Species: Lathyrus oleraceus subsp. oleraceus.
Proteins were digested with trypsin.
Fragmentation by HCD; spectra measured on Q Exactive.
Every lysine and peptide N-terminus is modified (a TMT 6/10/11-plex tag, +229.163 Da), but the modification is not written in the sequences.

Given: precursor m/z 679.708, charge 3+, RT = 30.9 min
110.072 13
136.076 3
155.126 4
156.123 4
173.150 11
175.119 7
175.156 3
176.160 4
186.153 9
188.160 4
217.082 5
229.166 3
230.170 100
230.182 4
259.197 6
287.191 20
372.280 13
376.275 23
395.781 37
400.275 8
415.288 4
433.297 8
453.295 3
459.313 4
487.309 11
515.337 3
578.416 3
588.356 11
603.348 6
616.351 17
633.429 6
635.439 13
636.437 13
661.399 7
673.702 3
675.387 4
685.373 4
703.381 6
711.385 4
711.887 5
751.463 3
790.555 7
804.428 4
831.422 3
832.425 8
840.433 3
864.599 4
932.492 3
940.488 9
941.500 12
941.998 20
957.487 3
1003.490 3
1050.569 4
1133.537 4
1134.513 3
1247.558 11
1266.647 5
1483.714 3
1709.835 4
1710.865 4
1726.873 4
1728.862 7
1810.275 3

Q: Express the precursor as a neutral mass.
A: 2036.102 Da, i.e. (m/z − 1.00728) × 3.

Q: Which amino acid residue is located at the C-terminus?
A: Lysine (K).

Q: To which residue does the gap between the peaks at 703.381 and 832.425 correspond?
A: They sit 129.044 apart, and that matches glutamate (E) (residue mass 129.043).

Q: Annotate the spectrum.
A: 376.275: y1 +K, 790.555: y3 +GK, 395.781: y3^2, 453.295: y4^2 +D, 603.348: y7^2 +GNE, 711.385: y9^2 +SE, 287.191: b1 +G, 400.275: b2 +L, 487.309: b3 +S, 616.351: b4 +E, 703.381: b5 +S, 832.425: b6 +E, 1003.490: b8 +GN, 1247.558: b10 +ED, 831.422: b12^2 +GK, 685.373: b5-H2O, 259.197: a1, 372.280: a2, 459.313: a3, 588.356: a4, 675.387: a5, 804.428: a6, 673.702: p-H2O^3, 230.170: whole tag, 711.887: y9^2 M+1

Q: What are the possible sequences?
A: GLSESEGNEDGKK
How sure: highly likely, 95%
Other contenders: n/a